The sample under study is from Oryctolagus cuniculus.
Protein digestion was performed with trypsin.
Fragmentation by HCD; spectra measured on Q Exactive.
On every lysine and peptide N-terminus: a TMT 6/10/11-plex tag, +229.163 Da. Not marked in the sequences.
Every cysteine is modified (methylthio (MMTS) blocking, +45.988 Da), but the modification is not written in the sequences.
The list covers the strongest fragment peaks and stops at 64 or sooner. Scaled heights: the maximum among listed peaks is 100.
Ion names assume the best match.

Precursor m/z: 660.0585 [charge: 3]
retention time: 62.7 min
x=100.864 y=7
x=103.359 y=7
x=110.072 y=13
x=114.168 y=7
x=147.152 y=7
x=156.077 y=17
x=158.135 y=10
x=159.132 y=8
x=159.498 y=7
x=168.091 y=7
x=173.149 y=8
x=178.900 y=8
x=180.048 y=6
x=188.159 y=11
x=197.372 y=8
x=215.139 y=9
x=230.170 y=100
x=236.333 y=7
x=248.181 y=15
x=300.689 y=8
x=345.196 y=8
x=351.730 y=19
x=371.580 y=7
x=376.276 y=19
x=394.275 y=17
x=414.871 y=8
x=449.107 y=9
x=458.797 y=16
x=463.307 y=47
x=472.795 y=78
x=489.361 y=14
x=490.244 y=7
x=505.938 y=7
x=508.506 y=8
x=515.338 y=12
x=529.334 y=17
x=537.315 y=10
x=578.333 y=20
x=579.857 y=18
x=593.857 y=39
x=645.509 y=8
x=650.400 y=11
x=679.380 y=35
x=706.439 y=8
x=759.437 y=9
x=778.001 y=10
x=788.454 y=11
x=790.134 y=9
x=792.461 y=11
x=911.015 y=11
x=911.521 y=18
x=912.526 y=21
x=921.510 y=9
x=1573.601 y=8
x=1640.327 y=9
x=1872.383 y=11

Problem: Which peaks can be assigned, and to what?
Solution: 376.276 (y1 +K), 463.307 (y2 +S), 578.333 (y3 +D), 679.380 (y4 +T), 792.461 (y5 +I), 921.510 (y6 +E), 345.196 (b1 +D), 351.730 (b2++ +K), 472.795 (b4++ +LE), 529.334 (b5++ +L), 593.857 (b6++ +E), 650.400 (b7++ +I), 230.170 (whole tag)

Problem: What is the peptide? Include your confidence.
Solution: DKLELEITDSK - 0.90

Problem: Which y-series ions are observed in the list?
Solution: y1, y2, y3, y4, y5 and y6.